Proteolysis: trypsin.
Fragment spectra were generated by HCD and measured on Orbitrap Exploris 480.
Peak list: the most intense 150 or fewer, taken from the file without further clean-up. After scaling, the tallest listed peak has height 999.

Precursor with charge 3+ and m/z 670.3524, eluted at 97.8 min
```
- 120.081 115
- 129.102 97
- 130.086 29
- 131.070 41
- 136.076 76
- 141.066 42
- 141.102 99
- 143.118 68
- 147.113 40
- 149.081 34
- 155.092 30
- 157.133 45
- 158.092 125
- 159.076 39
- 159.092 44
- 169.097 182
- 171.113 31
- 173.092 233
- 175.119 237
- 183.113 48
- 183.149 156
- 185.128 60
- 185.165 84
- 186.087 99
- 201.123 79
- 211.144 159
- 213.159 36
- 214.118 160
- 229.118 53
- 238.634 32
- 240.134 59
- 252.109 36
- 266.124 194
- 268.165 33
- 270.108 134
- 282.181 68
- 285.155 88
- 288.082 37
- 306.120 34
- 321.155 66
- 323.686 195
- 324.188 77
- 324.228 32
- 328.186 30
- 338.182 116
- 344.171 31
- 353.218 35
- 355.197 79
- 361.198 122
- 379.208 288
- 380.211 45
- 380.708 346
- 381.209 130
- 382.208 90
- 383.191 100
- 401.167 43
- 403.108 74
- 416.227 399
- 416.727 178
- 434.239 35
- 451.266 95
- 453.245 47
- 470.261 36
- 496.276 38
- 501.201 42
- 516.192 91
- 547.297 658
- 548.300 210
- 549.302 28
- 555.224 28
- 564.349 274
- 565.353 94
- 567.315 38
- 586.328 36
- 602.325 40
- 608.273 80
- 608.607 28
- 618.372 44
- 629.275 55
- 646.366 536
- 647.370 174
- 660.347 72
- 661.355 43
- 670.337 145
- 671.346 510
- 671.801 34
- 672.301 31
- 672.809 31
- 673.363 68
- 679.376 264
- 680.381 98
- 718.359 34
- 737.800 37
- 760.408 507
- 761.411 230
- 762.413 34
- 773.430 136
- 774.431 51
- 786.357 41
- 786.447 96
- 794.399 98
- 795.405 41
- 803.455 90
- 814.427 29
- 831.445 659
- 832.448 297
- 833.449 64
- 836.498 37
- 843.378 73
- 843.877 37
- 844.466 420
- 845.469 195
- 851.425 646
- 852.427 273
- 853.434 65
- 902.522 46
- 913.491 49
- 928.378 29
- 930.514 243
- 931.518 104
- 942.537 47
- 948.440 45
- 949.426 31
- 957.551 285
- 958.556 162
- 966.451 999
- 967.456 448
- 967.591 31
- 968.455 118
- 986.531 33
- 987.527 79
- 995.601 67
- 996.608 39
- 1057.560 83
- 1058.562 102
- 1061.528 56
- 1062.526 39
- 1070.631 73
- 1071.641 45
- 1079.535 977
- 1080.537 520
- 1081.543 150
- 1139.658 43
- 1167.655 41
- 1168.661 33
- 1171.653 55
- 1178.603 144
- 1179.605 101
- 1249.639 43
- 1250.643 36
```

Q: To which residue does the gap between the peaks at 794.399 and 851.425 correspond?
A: The difference is 57.026, which corresponds to glycine (G), residue mass 57.021.

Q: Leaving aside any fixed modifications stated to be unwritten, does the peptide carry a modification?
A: No.

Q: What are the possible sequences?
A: HQLPAVNAVIDGDDIIYR
Assignment confidence: 0.99
Competing matches: none in contention

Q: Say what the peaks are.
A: 136.08 -> Y immonium | 141.10 -> int. PA-28 | 143.12 -> int. AV-28 | 158.09 -> y1-17 | 169.10 -> int. PA | 171.11 -> int. AV | 175.12 -> y1 | 183.15 -> int. LP-28 | 185.17 -> int. VI-28 | 186.09 -> int. NA | 201.12 -> int. ID-28 | 211.14 -> int. LP | 213.16 -> int. VI | 214.12 -> int. VN | 229.12 -> int. ID | 238.63 -> b4(2+) | 266.12 -> b2 | 268.17 -> int. PAV | 282.18 -> int. LPA | 285.16 -> int. AVN | 288.08 -> int. DGD | 321.16 -> y2-17 | 323.69 -> b6(2+) | 324.19 -> b6(2+) M+1 | 328.19 -> int. VID | 338.18 -> y2 | 361.20 -> b3-18 | 379.21 -> b3 | 380.21 -> b3 M+1 | 380.71 -> b7(2+) | 381.21 -> b7(2+) M+1 | 382.21 -> int. PAVN | 401.17 -> int. IDGD | 403.11 -> int. DGDD | 416.23 -> b8(2+) | 416.73 -> b8(2+) M+1 | 434.24 -> y3-17 | 451.27 -> y3 | 453.25 -> int. PAVNA | 547.30 -> b5 | 548.30 -> b5 M+1 | 549.30 -> b5 M+2 | 564.35 -> y4 | 565.35 -> y4 M+1 | 618.37 -> a6 | 646.37 -> b6 | 647.37 -> b6 M+1 | 679.38 -> y5 | 680.38 -> y5 M+1 | 760.41 -> b7 | 761.41 -> b7 M+1 | 762.41 -> b7 M+2 | 794.40 -> y6 | 795.41 -> y6 M+1 | 803.46 -> a8 | 814.43 -> b8-17 | 831.45 -> b8 | 832.45 -> b8 M+1 | 833.45 -> b8 M+2 | 851.43 -> y7 | 852.43 -> y7 M+1 | 853.43 -> y7 M+2 | 902.52 -> a9 | 913.49 -> b9-17 | 930.51 -> b9 | 931.52 -> b9 M+1 | 948.44 -> y8-18 | 949.43 -> y8-17 | 966.45 -> y8 | 967.46 -> y8 M+1 | 968.46 -> y8 M+2 | 1061.53 -> y9-18 | 1062.53 -> y9-18 M+1 | 1079.54 -> y9 | 1080.54 -> y9 M+1 | 1081.54 -> y9 M+2 | 1178.60 -> y10 | 1179.61 -> y10 M+1 | 1249.64 -> y11 | 1250.64 -> y11 M+1

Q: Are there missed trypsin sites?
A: Zero missed sites.

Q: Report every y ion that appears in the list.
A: y1, y2, y3, y4, y5, y6, y7, y8, y9, y10 and y11.